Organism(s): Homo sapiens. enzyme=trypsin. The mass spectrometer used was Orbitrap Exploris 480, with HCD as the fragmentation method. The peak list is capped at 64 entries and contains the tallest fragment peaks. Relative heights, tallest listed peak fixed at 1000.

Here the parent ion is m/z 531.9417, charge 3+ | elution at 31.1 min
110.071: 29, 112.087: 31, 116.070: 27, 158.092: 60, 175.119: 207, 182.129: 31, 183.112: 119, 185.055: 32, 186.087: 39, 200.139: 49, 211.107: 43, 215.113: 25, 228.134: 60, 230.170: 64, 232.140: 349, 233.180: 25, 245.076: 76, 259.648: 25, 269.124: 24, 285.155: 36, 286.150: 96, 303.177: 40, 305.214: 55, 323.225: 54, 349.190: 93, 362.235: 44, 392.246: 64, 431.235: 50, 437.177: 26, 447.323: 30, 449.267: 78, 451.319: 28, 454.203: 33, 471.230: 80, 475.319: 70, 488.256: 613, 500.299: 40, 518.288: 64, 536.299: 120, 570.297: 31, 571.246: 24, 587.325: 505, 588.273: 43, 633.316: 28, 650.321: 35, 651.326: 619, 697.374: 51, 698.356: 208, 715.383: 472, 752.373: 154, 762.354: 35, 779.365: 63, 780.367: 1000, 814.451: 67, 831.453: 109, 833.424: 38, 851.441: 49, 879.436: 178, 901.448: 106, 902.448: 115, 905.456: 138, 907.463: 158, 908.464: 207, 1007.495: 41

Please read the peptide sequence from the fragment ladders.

The 3+ precursor at m/z 531.9417 corresponds to a neutral mass of 1592.803 Da.

The y ladder begins at 19.018 (water plus a proton) and is read from the C-terminus:
y1 175.119: +156.101 = R
y2 303.177: +128.058 = Q
y3 431.235: +128.058 = Q
y4 488.256: +57.021 = G
y5 587.325: +99.069 = V
y6 715.383: +128.058 = Q
y7 814.451: +99.068 = V
Gap from the last y ion to MH+: 779.36 = residues not identified by this step

From the N-terminus, the b series, with one proton (1.007) as its origin:
b1 392.246: +391.239 = S with the terminal +304.21
b2 449.267: +57.021 = G
b3 536.299: +87.032 = S
b4 651.326: +115.027 = D
b5 780.367: +129.041 = E
b6 879.436: +99.069 = V
b7 1007.495: +128.059 = Q

We match the spectrum to [+304.2071]-SGSDEVQVGQQR, calculated mass 1592.808 Da.

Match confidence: 0.99
Ion assignments:
Imm-R-NH3	112.09
y1-NH3	158.09
y1	175.12
int GQ	186.09
int VQ-CO	200.14
int VQ	228.13
int DE	245.08
int QVG	285.16
y2-NH3	286.15
y2	303.18
intact tag	305.21
b1	392.25
y3	431.24
b2	449.27
y4-NH3	471.23
y4	488.26
b3-H2O	518.29
b3	536.30
y5-NH3	570.30
y5	587.33
b4-H2O	633.32
b4	651.33
y6-NH3	698.36
y6	715.38
a5	752.37
b5-H2O	762.35
b5	780.37
y7	814.45
a6	851.44
b6	879.44
b7	1007.50